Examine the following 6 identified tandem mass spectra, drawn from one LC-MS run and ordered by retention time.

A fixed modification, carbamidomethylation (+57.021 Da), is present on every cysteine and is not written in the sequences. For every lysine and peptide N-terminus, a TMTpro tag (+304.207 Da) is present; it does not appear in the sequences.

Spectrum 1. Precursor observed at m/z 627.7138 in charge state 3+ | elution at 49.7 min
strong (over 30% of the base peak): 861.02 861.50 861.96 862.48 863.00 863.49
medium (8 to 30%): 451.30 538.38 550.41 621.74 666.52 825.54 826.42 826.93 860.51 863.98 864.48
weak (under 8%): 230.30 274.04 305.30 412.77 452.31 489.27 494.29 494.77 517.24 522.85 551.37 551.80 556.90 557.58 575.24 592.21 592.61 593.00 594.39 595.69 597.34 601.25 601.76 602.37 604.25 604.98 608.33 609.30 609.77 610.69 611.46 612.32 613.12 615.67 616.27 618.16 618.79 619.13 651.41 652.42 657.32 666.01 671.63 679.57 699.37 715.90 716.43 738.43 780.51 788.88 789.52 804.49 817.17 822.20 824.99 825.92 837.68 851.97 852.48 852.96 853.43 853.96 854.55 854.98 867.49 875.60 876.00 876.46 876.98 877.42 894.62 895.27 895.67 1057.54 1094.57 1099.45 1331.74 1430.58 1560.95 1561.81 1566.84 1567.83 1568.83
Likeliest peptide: SKYGGTEVK (prob. 0.90)
Modified residues: only the fixed ones; Chemical formula: C66[13C]21H144N14[15N]6O24; Intensity explained: 13%; Taxon: Streptomyces formicae; Observed mass: 1880.120 Da; Termini: one end was not made by the enzyme
Matched peaks:
  451.30 y1
  550.41 y2
  679.57 y3
  780.51 y4
  837.68 y5
  894.62 y6
  1057.54 y7
  412.77 b2^2
  494.29 b3^2
  522.85 b4^2
  1331.74 b7
  666.52 b7^2
  715.90 b8^2
  621.74 precursor-H2O^3
  452.31 y1 isotope

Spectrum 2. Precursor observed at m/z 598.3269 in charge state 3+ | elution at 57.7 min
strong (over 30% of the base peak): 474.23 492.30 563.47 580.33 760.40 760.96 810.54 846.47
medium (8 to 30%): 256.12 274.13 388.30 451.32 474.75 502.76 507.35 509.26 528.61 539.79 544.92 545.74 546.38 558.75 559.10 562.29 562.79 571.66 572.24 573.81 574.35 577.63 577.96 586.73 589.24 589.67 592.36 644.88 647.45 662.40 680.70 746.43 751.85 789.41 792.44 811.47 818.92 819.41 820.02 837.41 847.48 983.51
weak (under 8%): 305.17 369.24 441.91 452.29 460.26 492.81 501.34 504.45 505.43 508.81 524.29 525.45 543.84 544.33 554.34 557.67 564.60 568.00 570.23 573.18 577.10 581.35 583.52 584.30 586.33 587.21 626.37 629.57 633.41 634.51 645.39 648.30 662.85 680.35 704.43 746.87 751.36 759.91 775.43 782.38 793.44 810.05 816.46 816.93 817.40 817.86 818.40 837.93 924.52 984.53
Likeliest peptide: AGLTYHGYRPVPGT (prob. 0.99)
Modified residues: only the fixed ones; Chemical formula: C76[13C]7H126N20[15N]2O22; Intensity explained: 38%; Taxon: Streptomyces formicae; Observed mass: 1791.959 Da; Termini: one end was not made by the enzyme
Matched peaks:
  274.13 y3
  626.37 y6
  789.41 y7
  846.47 y8
  983.51 y9
  492.30 y9^2
  573.81 y10^2
  546.38 b3
  647.45 b4
  810.54 b5
  502.76 b7^2
  584.30 b8^2
  662.40 b9^2
  760.40 b11^2
  837.41 b13^2
  256.12 y3-H2O
  792.44 b5-H2O
  474.23 b6^2 or b10^3
  592.36 precursor-H2O^3
  648.30 b4 isotope
  793.44 b5-H2O isotope
  811.47 b5 isotope
  847.48 y8 isotope
  984.53 y9 isotope

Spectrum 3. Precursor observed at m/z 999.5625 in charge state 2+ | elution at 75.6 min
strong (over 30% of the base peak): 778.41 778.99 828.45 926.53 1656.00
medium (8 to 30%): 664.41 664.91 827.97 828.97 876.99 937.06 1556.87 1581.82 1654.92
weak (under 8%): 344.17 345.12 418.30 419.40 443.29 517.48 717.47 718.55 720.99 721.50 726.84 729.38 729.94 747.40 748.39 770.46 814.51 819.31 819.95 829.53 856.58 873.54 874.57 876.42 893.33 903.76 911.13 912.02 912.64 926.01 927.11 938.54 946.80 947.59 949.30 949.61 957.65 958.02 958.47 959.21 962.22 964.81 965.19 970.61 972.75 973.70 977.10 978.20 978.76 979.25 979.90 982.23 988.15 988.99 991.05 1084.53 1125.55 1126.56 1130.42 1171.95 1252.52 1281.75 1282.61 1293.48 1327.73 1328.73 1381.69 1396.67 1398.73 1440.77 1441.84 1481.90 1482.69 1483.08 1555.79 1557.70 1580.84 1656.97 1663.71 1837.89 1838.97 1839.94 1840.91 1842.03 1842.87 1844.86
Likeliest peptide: LVTVRPGGQDIDVPVE (prob. 0.90)
Modified residues: only the fixed ones; Chemical formula: C82[13C]7H149N21[15N]2O28; Intensity explained: 34%; Taxon: Streptomyces formicae; Observed mass: 1997.110 Da; Termini: one end was not made by the enzyme
Matched peaks:
  344.17 y3
  443.29 y4
  1281.75 y12
  1481.90 y14
  1580.84 y15
  418.30 b1
  517.48 b2
  717.47 b4
  873.54 b5
  1327.73 b10
  664.41 b10^2
  1555.79 b12
  778.41 b12^2
  1654.92 b13
  828.45 b13^2
  876.99 b14^2
  926.53 b15^2
  856.58 b5-NH3
  419.40 b1 isotope
  718.55 b4 isotope
  874.57 b5 isotope

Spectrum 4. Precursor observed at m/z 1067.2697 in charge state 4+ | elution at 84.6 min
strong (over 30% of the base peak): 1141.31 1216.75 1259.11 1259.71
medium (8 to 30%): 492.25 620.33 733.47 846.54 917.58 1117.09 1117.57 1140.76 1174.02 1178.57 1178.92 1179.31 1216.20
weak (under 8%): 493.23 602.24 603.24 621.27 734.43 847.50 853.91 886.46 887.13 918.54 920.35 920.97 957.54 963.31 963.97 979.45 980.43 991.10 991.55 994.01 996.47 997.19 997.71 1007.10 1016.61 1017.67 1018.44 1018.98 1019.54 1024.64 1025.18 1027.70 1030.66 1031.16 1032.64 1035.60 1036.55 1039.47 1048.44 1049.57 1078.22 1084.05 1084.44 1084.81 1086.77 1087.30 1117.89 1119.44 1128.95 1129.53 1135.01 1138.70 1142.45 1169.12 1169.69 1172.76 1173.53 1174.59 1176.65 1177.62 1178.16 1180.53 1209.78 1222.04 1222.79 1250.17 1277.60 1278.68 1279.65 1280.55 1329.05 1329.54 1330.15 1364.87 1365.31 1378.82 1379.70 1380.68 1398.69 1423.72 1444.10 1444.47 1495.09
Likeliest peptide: EGEPFDPTIHEALM[+15.9949]HSYAPDVTETTCVAILQPGYR via the M+1 peak (prob. 0.85); alternatively EGEPFDPTIHEALMH[+15.9949]SYAPDVTETTCVAILQPGYR via the M+1 peak (prob. 0.05)
Modified residues: oxidation on M14; Chemical formula: C182[13C]7H287N45[15N]2O61S2; Intensity explained: 46%; Taxon: Streptomyces formicae; Observed mass: 4265.050 Da (M+1 peak)
Matched peaks under the best match:
  492.25 y4
  733.47 y6
  846.54 y7
  917.58 y8
  1016.61 y9
  1176.65 y10
  1259.11 y33^3
  979.45 b6
  1174.02 b18^2
  1379.70 b22^2
  1117.09 b27^3
  1140.76 b28^3
  1178.57 b29^3
  1259.71 y11-H2O
  620.33 y5 or b3
  1216.20 y32^3 or b30^3
  493.23 y4 isotope
  734.43 y6 isotope
  847.50 y7 isotope
  918.54 y8 isotope
  980.43 b6 isotope
  1017.67 y9 isotope

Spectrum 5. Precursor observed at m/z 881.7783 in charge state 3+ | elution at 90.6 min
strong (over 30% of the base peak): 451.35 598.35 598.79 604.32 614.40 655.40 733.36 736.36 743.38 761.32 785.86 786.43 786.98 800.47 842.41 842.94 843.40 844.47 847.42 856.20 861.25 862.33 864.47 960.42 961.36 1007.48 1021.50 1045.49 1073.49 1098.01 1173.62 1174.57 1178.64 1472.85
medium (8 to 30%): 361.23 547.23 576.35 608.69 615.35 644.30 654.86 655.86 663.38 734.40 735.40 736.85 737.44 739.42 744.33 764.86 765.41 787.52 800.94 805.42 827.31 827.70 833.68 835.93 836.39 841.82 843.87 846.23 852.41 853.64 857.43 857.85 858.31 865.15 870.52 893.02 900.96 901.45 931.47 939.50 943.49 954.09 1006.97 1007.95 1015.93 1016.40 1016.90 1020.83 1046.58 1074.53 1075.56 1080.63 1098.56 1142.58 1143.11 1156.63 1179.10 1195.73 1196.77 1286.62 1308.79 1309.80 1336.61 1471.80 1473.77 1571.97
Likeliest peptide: AFTEVSFEAGQVIVQEGDAADR (prob. 0.90)
Modified residues: only the fixed ones; Chemical formula: C109[13C]7H180N28[15N]2O40; Intensity explained: 17%; Taxon: Streptomyces formicae; Observed mass: 2642.313 Da; Termini: one end was not made by the enzyme
Matched peaks:
  361.23 y3
  547.23 y5
  604.32 y6
  733.36 y7
  861.25 y8
  960.42 y9
  1073.49 y10
  852.41 b5
  939.50 b6
  1286.62 b9
  1471.80 b11
  736.36 b11^2
  785.86 b12^2
  842.94 b13^2
  1020.83 b16^2
  1074.53 y10 isotope

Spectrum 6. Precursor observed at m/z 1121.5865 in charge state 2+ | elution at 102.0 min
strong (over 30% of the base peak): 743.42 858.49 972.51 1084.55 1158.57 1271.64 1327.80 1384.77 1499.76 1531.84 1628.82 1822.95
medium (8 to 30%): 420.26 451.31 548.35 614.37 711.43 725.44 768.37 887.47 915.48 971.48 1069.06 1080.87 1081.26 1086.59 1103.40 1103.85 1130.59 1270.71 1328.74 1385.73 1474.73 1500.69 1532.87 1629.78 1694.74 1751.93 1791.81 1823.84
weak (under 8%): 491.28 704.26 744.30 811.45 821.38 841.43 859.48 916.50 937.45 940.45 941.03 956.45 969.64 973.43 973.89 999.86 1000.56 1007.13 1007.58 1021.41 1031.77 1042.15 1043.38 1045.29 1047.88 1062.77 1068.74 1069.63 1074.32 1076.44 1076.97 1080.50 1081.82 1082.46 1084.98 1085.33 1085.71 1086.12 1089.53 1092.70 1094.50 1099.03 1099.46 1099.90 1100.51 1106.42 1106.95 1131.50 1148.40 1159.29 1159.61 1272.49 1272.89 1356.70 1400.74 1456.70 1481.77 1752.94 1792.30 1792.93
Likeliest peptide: DAGYGFGWLLDEYK (prob. 0.99)
Modified residues: only the fixed ones; Chemical formula: C94[13C]14H154N18[15N]4O29; Intensity explained: 76%; Taxon: Streptomyces formicae; Observed mass: 2241.158 Da; Termini: one end was not made by the enzyme
Matched peaks:
  451.31 y1
  614.37 y2
  743.42 y3
  858.49 y4
  971.48 y5
  1084.55 y6
  1270.71 y7
  1327.80 y8
  1474.73 y9
  1531.84 y10
  1694.74 y11
  1751.93 y12
  1822.95 y13
  420.26 b1
  491.28 b2
  548.35 b3
  711.43 b4
  768.37 b5
  915.48 b6
  972.51 b7
  1158.57 b8
  1271.64 b9
  1384.77 b10
  1499.76 b11
  1628.82 b12
  1791.81 b13
  725.44 y3-H2O
  841.43 y4-NH3
  1456.70 y9-H2O
  1481.77 b11-H2O
  887.47 a6
  1130.59 a8
  1356.70 a10
  744.30 y3 isotope
  859.48 y4 isotope
  916.50 b6 isotope
  973.43 b7 isotope
  1272.49 b9 isotope
  1328.74 y8 isotope
  1385.73 b10 isotope
  1500.69 b11 isotope
  1532.87 y10 isotope
  1629.78 b12 isotope
  1752.94 y12 isotope
  1823.84 y13 isotope

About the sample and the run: The sample material stems from Streptomyces formicae. Conditions of this sample: material: whole-cell biomass; medium: SFM agar; time: 5 days growth. Digestion protease: trypsin. How were the spectra acquired? On Orbitrap Eclipse, using CID. Expect fragment mass errors of up to 0.5 m/z.